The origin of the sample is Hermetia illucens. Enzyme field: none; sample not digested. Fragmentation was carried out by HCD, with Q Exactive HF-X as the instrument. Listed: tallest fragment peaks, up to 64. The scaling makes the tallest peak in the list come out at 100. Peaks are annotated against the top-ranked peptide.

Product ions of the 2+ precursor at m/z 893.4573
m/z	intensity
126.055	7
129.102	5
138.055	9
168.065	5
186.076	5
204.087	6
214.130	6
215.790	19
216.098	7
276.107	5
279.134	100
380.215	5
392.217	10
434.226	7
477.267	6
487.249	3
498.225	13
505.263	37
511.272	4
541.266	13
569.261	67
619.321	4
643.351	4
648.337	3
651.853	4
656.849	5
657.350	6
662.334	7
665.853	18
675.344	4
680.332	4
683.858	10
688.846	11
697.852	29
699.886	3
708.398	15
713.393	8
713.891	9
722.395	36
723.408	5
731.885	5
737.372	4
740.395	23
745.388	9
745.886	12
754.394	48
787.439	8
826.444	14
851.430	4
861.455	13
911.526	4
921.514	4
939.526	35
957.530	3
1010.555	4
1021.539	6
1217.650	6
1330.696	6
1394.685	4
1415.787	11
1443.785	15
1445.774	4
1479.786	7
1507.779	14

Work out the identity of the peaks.
y2 +PY 279.134, y3 +L 392.217, y12 1217.650, b2 +GR 214.130, b4 +M[+15.9949]H 498.225, b5 +A 569.261, b8 +PGK 851.430, b10 +GI 1021.539, b10++ 511.272, b13++ +SQS 662.334, b14 +A 1394.685, b14++ 697.852, b15 +L 1507.779, b15++ 754.394, b4-CH4SO 434.226, b5-CH4SO 505.263, b14-CH4SO 1330.696, b14-H2O++ 688.846, b15-CH4SO 1443.785, b15-H2O++ 745.388, b15-NH3++ 745.886, a5 541.266, a15 1479.786, prec-CH4SO++ 861.455, SQ internal 216.098

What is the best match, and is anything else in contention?
GRM[+15.9949]HAPGKGISQSALPY
Probability correct: 0.98
Also possible: none

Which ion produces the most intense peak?
That peak, m/z 279.134, is y2: the last 2 residues (PY), charge 1+.